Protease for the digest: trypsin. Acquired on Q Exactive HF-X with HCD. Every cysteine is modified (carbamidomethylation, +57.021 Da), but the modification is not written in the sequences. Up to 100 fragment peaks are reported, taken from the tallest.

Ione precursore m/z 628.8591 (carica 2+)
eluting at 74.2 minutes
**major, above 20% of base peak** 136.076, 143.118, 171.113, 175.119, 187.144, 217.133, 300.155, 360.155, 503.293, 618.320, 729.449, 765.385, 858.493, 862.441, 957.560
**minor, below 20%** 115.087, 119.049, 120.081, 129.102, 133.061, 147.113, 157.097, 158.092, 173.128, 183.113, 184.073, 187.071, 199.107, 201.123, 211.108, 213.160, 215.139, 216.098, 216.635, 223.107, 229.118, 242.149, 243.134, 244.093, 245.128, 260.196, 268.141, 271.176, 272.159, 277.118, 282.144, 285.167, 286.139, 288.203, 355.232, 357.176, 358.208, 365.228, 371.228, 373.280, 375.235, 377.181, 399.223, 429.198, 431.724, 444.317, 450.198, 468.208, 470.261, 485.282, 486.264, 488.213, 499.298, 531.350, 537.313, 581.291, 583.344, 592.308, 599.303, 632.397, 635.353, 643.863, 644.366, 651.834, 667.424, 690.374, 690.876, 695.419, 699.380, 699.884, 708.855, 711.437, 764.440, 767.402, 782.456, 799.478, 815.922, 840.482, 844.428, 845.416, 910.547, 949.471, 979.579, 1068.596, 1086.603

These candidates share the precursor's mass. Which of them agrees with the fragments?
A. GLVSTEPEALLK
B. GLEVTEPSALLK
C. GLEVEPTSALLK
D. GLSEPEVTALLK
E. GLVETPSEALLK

Answer: C (GLEVEPTSALLK). Matched b and y fragment ions: 6 for A, 11 for B, 14 for C, 6 for D and 8 for E.

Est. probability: 0.99
Ions assigned: 129.10 -> y1-H2O, 143.12 -> a2, 147.11 -> y1, 171.11 -> b2, 260.20 -> y2, 272.16 -> a3, 282.14 -> b3-H2O, 286.14 -> int. PTS, 300.16 -> b3, 357.18 -> int. PTSA, 365.23 -> y7^2, 371.23 -> a4, 373.28 -> y3, 399.22 -> b4, 444.32 -> y4, 470.26 -> int. PTSAL, 531.35 -> y5, 583.34 -> int. PTSALL, 632.40 -> y6, 711.44 -> y7-H2O, 729.45 -> y7, 840.48 -> y8-H2O, 858.49 -> y8, 957.56 -> y9, 1068.60 -> y10-H2O, 1086.60 -> y10